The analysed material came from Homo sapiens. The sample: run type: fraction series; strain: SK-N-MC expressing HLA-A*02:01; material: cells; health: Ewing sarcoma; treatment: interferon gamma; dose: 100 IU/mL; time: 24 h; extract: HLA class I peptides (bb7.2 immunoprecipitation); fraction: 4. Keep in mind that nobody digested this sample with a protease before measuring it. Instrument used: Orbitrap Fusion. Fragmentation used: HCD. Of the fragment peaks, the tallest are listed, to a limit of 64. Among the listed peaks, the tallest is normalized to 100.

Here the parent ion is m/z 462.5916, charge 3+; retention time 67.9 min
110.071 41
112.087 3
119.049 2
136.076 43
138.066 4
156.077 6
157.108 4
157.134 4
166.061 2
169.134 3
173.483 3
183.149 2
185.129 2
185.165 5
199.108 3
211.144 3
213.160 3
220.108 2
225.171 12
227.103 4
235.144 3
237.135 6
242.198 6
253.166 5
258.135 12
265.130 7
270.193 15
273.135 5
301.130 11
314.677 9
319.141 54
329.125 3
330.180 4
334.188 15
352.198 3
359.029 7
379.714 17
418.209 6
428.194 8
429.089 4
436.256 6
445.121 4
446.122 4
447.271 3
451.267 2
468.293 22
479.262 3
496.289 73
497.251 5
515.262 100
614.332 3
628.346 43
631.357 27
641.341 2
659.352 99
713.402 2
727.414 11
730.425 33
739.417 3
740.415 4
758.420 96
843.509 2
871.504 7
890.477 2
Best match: RLPEYVIPVHY
Confidence in the match: 0.99
Monoisotopic mass: 1384.7503 Da
Mass error: +1.9 ppm
Intensity explained: 89%
Backbone bonds with an ion: 7 of 10
Measured neutral mass: 1384.753 Da
Fragment matches: 515.262 y4 | 659.352 b5 | 758.420 b6 | 496.289 b4 | 319.141 y2 | 628.346 y5 | 136.076 Y immonium | 110.071 H immonium | 730.425 a6 | 631.357 a5 | 468.293 a4 | 379.714 b6^2 | 270.193 b2 | 334.188 int. PVH | 258.135 y4^2 | 301.130 y2-H2O | 727.414 y6 | 314.677 y5^2 | 871.504 b7 | 237.135 int. VH | 242.198 a2 | 436.256 b7^2 | 418.209 y3 | 497.251 y4-H2O | 253.166 b2-NH3 | 185.165 int. VI-CO | 227.103 int. PE | 330.180 b5^2 | 740.415 b6-H2O | 479.262 b4-NH3 | 447.271 int. IPVH | 199.108 int. PE-CO | 213.160 int. VI | 211.144 int. LP | 112.087 R-NH3 immonium | 843.509 a7 | 890.477 y7 | 183.149 int. LP-CO | 641.341 b5-H2O